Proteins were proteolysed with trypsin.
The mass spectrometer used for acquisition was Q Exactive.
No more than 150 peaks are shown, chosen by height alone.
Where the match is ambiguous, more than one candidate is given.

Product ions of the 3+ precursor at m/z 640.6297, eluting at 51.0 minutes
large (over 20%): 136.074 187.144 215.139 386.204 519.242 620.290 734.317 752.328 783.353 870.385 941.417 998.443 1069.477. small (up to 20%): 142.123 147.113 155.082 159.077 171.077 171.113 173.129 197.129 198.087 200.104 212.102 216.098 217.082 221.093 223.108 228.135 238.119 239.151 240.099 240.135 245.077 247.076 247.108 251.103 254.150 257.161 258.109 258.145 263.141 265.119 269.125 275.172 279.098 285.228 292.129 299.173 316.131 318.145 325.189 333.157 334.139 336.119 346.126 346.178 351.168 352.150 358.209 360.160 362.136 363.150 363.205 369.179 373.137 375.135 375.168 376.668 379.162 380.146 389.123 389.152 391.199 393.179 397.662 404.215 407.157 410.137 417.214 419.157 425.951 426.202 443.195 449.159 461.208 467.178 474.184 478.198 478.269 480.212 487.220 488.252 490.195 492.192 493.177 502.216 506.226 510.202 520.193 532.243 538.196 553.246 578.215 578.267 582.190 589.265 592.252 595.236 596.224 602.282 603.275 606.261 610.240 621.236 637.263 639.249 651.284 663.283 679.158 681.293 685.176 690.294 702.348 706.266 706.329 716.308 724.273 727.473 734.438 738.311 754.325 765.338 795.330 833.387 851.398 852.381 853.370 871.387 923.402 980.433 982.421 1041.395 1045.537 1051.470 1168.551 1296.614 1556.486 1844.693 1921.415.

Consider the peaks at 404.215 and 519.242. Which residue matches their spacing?
The peaks are 115.027 apart, matching aspartate (D) with residue mass 115.027.

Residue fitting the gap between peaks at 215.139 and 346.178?
The gap comes to 131.039. The residue that fits is methionine (M), residue mass 131.040.

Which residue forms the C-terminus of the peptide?
That is lysine (K).

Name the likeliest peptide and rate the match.
* TIMDYGAVAGASYTDEQK - confident

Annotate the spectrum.
136.074: imm. Y
147.113: y1
159.077: int. AS
171.113: int. AV
187.144: a2
197.129: b2-18
198.087: int. GAS-18
200.104: int. AGA
215.139: b2
216.098: int. GAS
217.082: int. TD
221.093: int. YG
223.108: int. SY-28
228.135: int. GAV
240.099: int. EQ-18
245.077: int. DE
247.076: int. MD
247.108: int. YT-18
251.103: int. SY
257.161: y2-18
258.109: int. EQ
258.145: y2-17
265.119: int. YT
275.172: y2
279.098: int. DY
292.129: int. YGA
299.173: int. GAVA
334.139: int. SYT-18
336.119: int. DYG
346.126: int. TDE
346.178: b3
352.150: int. SYT
360.160: int. IMD
362.136: int. YTD-18
373.137: int. DEQ
379.162: int. GASY
380.146: int. YTD
386.204: y3-18
391.199: int. YGAV
404.215: y3
407.157: int. DYGA
410.137: int. MDY
443.195: b4-18
461.208: b4
467.178: int. SYTD
474.184: int. TDEQ
502.216: y4-17
519.242: y4
602.282: y5-18
606.261: b5-18
620.290: y5
663.283: b6-18
681.293: b6
734.317: b7-18
752.328: b7
765.338: y6-18
783.353: y6
833.387: b8-18
851.398: b8
852.381: y7-18
853.370: y16^2
870.385: y7
871.387: y7 iso1
941.417: y8
980.433: y9-18
998.443: y9
1051.470: y10-18
1069.477: y10
1168.551: y11
1296.614: y13

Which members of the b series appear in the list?
b2, b3, b4, b6, b7 and b8.

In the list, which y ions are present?
y1, y2, y3, y4, y5, y6, y7, y8, y9, y10, y11, y13 and y16.